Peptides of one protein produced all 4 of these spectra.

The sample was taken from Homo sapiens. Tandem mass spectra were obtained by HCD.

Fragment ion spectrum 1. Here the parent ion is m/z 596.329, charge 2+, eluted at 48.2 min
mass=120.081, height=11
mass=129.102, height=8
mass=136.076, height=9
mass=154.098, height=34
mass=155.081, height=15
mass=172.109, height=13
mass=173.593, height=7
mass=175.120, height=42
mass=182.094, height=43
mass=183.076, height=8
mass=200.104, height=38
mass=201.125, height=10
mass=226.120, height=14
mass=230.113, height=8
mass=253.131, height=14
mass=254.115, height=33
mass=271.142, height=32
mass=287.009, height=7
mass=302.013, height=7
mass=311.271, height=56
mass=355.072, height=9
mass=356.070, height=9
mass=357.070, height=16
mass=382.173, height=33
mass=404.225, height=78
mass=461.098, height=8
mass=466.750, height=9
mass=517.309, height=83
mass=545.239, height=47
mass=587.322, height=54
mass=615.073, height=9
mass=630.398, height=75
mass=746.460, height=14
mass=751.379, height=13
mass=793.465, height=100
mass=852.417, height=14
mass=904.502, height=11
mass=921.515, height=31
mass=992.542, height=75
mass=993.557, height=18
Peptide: QAAQYLITQR, probability 0.99
Assigned peaks: {"136.076": "Y immonium", "172.109": "a2+", "175.120": "y1+", "182.094": "b2-H2O+", "183.076": "b2-NH3+", "200.104": "b2+", "230.113": "int(TQ)", "253.131": "b3-H2O+", "254.115": "b3-NH3+", "271.142": "b3+", "382.173": "b4-NH3+", "404.225": "y3+", "517.309": "y4+", "545.239": "b5-NH3+", "587.322": "precursor-H2O++", "630.398": "y5+", "793.465": "y6+", "904.502": "y7-NH3+", "921.515": "y7+", "992.542": "y8+"}

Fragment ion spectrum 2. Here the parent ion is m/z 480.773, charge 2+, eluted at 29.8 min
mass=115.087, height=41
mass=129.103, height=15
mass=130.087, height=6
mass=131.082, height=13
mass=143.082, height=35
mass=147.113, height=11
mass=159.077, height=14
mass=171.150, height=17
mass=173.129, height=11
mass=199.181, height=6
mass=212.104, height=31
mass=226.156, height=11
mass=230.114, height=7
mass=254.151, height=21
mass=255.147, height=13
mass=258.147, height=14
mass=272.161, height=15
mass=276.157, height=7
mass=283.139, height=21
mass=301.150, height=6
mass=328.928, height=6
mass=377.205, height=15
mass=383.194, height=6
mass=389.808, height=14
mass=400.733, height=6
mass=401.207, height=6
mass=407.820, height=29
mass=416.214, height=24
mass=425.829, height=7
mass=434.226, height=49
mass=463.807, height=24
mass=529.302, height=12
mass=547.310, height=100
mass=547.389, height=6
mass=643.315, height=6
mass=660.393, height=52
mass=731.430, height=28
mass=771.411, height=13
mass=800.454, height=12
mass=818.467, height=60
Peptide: AASAILGTEK, probability 0.99
Assigned peaks: {"115.087": "a2+", "129.103": "y1-H2O+", "130.087": "y1-NH3+", "131.082": "int(AS-CO)", "143.082": "b2+", "147.113": "y1+", "159.077": "int(AS)", "212.104": "b3-H2O+", "230.114": "b3+", "254.151": "int(SAI-H2O)", "258.147": "y2-H2O+", "272.161": "int(SAI)", "276.157": "y2+", "283.139": "b4-H2O+", "301.150": "b4+", "377.205": "y3+", "400.733": "y8-H2O++", "401.207": "int(LGTE)", "416.214": "y4-H2O+", "434.226": "y4+", "529.302": "y5-H2O+", "547.310": "y5+", "660.393": "y6+", "731.430": "y7+", "800.454": "y8-H2O+", "818.467": "y8+"}

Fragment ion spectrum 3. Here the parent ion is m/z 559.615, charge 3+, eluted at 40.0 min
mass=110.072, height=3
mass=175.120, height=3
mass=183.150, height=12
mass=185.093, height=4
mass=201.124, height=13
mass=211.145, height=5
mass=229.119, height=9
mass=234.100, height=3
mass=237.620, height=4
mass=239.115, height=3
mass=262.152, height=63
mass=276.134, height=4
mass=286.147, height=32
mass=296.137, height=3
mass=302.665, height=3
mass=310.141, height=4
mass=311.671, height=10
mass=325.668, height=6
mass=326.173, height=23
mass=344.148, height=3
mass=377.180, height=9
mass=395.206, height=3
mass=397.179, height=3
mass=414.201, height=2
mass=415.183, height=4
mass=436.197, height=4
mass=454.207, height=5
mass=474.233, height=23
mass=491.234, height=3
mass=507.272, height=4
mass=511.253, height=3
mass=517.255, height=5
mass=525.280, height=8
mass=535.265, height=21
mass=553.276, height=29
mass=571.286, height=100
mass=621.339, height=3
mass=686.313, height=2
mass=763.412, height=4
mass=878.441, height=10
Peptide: GTHTGVPIDLDPPDSR, probability 0.99
Assigned peaks: {"110.072": "H immonium", "175.120": "y1+", "183.150": "int(PI-CO)", "201.124": "int(ID-CO)", "211.145": "int(PI)", "229.119": "int(ID)", "237.620": "y4++", "239.115": "int(TH)", "262.152": "y2+", "286.147": "y5++", "296.137": "b3+", "310.141": "int(DPP)", "325.668": "b7++", "326.173": "int(PID)", "344.148": "int(DLD)", "377.180": "y3+", "395.206": "int(HTGV)", "436.197": "b5-H2O+", "454.207": "b5+", "474.233": "y4+", "525.280": "a6+", "535.265": "b6-H2O+", "553.276": "b6+", "571.286": "y5+", "686.313": "y6+", "763.412": "b8+", "878.441": "b9+"}

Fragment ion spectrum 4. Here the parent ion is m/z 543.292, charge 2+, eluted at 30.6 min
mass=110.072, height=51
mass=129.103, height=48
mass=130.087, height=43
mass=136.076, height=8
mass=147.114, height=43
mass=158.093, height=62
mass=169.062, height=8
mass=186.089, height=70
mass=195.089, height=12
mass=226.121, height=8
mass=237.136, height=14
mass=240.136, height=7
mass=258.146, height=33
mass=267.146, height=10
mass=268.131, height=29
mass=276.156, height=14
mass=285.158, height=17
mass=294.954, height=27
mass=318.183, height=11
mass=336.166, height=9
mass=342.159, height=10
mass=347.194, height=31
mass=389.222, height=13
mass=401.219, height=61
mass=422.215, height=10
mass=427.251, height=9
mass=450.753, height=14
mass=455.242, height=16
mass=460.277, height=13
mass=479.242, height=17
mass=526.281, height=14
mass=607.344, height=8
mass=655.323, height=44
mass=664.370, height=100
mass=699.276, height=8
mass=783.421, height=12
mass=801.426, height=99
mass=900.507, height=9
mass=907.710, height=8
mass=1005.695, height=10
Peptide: NAVHGFIAEK, probability 0.99
Assigned peaks: {"110.072": "H immonium", "129.103": "y1-H2O+", "130.087": "y1-NH3+", "147.114": "y1+", "158.093": "a2+", "169.062": "b2-NH3+", "186.089": "b2+", "195.089": "int(HG)", "237.136": "int(VH)", "258.146": "y2-H2O+", "267.146": "b3-H2O+", "268.131": "b3-NH3+", "276.156": "y2+", "285.158": "b3+", "318.183": "int(GFI)", "342.159": "int(HGF)", "347.194": "y3+", "389.222": "int(GFIA)", "401.219": "y7++", "422.215": "b4+", "450.753": "y8++", "455.242": "int(HGFI)", "460.277": "y4+", "479.242": "b5+", "607.344": "y5+", "664.370": "y6+", "783.421": "y7-H2O+", "801.426": "y7+", "900.507": "y8+"}

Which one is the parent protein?
RNA-binding protein Nova-1 (NOVA1, P51513).

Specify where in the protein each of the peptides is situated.
GTHTGVPIDLDPPDSR (11-26), NAVHGFIAEK (110-119), AASAILGTEK (406-415), QAAQYLITQR (482-491).

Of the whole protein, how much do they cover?
Coverage 9% (46/507 residues).